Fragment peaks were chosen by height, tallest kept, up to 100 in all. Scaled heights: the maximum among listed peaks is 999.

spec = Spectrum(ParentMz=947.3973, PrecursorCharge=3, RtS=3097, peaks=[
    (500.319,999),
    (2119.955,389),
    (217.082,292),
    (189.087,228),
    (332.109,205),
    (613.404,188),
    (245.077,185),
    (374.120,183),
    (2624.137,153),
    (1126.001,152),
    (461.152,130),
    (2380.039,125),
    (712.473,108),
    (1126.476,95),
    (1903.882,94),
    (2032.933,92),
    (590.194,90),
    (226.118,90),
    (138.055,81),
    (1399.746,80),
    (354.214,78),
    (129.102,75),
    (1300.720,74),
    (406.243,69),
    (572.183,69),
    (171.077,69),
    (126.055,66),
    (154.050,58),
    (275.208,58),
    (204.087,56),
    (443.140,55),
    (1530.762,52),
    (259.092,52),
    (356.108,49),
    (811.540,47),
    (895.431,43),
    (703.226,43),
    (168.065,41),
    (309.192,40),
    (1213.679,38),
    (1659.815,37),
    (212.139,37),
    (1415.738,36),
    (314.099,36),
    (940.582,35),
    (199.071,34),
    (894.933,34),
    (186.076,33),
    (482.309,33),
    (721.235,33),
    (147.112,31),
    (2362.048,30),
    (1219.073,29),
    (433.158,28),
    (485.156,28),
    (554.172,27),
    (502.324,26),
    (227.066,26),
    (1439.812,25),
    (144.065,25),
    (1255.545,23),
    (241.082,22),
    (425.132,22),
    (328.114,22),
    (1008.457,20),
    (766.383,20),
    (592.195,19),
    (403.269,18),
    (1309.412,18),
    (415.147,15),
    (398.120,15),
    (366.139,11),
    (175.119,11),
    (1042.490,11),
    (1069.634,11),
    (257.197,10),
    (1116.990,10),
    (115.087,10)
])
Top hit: SEDEEMSEDEEDDSSGEEVVIPQKK - 0.99
Modified residues: none
Elemental formula: C113H178N28O55S
Monoisotopic mass: 2839.1713 Da
Precursor neutral mass: 2839.170 Da
Specificity: one end was not made by the enzyme
Identified fragments: y1 147.11, y2 275.21, y3 403.27, y4 500.32, y5 613.40, y6 712.47, y7 811.54, y8 940.58, y9 1069.63, y11 1213.68, y12 1300.72, y13 1415.74, y14 1530.76, y15 1659.82, y16++ 894.93, y17 1903.88, y18 2032.93, y19 2119.96, y20++ 1126.00, y21 2380.04, b2 217.08, b3 332.11, b4 461.15, b5 590.19, b6 721.24, y1-H2O 129.10, y2-H2O 257.20, y4-H2O 482.31, y18-NH3++ 1008.46, y20-H2O++ 1116.99, y21-H2O 2362.05, b2-H2O 199.07, b3-H2O 314.10, b4-H2O 443.14, b5-H2O 572.18, b6-H2O 703.23, a2 189.09, a4 433.16, int(PQ) 226.12, int(ED-H2O) 227.07, int(EE-H2O) 241.08, int(ED) 245.08, int(EE) 259.09, int(PQK) 354.21, int(EDE-H2O) 356.11, int(EDE) 374.12, y16++ isotope 895.43

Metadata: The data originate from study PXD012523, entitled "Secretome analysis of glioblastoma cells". Organism of origin: Homo sapiens. Sample details: strain: LN308 glioblastoma cell line; material: conditioned medium (secretome); medium: serum-free DMEM; extract: ethanol-precipitated proteins, tryptic digest. The proteins underwent trypsin digestion. For these measurements the instrument was Q Exactive.